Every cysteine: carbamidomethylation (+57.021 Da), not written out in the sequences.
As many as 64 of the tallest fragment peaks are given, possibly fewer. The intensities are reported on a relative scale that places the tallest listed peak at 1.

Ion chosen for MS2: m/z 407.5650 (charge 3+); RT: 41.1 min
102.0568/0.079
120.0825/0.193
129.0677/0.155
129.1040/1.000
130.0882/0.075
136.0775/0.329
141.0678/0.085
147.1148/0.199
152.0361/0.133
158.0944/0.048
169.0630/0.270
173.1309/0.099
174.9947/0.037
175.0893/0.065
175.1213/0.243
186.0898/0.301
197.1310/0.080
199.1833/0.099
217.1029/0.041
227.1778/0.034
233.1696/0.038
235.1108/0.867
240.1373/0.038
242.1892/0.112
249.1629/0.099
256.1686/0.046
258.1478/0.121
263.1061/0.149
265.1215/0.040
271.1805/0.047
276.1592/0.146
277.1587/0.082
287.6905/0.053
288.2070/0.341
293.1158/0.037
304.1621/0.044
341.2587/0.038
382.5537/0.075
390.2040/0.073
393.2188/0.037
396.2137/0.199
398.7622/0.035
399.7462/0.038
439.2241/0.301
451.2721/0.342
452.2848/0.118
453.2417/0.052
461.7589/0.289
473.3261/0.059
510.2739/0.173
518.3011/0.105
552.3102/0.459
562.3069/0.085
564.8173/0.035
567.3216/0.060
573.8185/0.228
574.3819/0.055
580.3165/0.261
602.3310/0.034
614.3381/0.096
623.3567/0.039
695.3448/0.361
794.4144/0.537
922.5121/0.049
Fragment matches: {"175.1213": "y1", "288.2070": "y2", "451.2721": "y3", "580.3165": "y4", "695.3448": "y5", "794.4144": "y6", "922.5121": "y7", "461.7589": "y7++", "518.3011": "y8++", "186.0898": "b2", "562.3069": "y4-H2O", "453.2417": "y7-NH3++", "573.8185": "y9-NH3++", "169.0630": "b2-NH3", "623.3567": "b6-H2O", "158.0944": "a2", "271.1805": "a3", "341.2587": "IKV internal", "102.0568": "Imm-E", "136.0775": "Imm-Y"}
Rank 1: GQIKVDEYLR
Chance of being right: 0.99
Matched intensity: 40%
Bonds covered: 8 of 9
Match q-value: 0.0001
Source protein: FAD-dependent oxidoreductase (RAK27_10280, A0AAW9K4C9)
Position in protein: 261-270
Protein's organism: Carnobacterium maltaromaticum
Neutral mass: 1219.673 Da

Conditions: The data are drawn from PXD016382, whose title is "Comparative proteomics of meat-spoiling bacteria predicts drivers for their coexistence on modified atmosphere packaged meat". The sample: material: bacterial cells; medium: meat simulation medium; time: exponential growth phase. enzyme=trypsin. Measured on Q Exactive HF-X (HCD).